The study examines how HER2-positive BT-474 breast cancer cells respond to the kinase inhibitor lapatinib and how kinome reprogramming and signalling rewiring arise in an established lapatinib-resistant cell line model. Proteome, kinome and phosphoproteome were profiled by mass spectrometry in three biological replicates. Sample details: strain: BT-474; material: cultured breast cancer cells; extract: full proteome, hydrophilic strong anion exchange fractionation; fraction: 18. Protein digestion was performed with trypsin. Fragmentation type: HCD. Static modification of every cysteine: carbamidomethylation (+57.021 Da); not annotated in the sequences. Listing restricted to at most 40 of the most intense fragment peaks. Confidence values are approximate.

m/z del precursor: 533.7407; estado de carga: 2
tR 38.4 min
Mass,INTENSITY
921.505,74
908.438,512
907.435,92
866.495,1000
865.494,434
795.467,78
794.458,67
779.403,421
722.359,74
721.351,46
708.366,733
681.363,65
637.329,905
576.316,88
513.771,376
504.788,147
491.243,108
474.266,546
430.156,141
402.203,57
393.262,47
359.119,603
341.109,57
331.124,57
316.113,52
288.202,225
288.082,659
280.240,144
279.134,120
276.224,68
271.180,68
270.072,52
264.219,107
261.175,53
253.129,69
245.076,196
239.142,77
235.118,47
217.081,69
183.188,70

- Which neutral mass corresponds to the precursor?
  Neutral mass: 1065.467 Da; formula: (m/z − 1.00728) × 2.

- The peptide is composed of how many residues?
  9 residues.

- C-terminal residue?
  Arginine (R)

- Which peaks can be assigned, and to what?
  288.202 is y2, 474.266 is y4, 637.329 is y5, 708.366 is y6, 779.403 is y7, 908.438 is y8, 288.082 is b2, 359.119 is b3, 430.156 is b4, 270.072 is b2-H2O, 341.109 is b3-H2O, 331.124 is a3

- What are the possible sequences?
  {"(carb)-DEAAYGELR": "99%"}

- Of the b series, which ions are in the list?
  b2, b3 and b4.

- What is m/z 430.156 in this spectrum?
  You are looking at b4 at m/z 430.156, which corresponds to the first 4 residues (DEAA), charge 1+.

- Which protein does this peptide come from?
  Proteasome activator complex subunit 2 (PSME2, Q9UL46), residues 195 to 203.

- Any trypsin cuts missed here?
  No.